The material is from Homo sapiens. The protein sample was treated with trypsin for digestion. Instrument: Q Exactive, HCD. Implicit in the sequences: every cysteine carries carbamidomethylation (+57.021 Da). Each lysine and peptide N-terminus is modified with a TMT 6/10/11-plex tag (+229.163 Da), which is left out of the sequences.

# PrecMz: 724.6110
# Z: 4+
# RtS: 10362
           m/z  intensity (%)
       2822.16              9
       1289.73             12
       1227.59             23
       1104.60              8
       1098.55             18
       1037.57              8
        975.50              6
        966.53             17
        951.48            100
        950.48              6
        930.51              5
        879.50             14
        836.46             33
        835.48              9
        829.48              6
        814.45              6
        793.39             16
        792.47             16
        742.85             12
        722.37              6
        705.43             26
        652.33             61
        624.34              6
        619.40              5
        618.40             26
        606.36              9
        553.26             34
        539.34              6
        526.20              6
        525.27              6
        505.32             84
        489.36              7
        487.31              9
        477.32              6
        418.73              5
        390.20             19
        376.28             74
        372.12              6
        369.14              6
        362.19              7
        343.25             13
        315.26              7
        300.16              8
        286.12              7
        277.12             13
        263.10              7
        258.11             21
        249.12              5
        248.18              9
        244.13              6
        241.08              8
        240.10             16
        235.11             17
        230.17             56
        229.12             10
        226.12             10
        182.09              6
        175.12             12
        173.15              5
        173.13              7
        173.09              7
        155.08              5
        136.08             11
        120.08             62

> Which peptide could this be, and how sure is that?
CYVALDFEQEMATAASSSSLEK
Confidence: 99%
Alternatives: none in contention

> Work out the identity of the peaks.
120.08 = F immonium; 136.08 = Y immonium; 155.08 = int(AT-H2O); 173.09 = int(AT); 226.12 = int(ATA-H2O); 229.12 = int(LD); 230.17 = cleaved tag; 235.11 = int(DF-CO); 240.10 = int(EQ-H2O); 244.13 = int(ATA); 249.12 = int(FE-CO); 258.11 = int(EQ); 263.10 = int(DF); 277.12 = int(FE); 300.16 = int(ALD); 376.28 = y1; 390.20 = b1; 487.31 = y2-H2O; 505.32 = y2; 525.27 = a2; 553.26 = b2; 618.40 = y3; 624.34 = a3; 652.33 = b3; 705.43 = y4; 792.47 = y5; 836.46 = b5; 879.50 = y6; 951.48 = b6; 966.53 = y7; 1037.57 = y8; 1098.55 = b7; 1227.59 = b8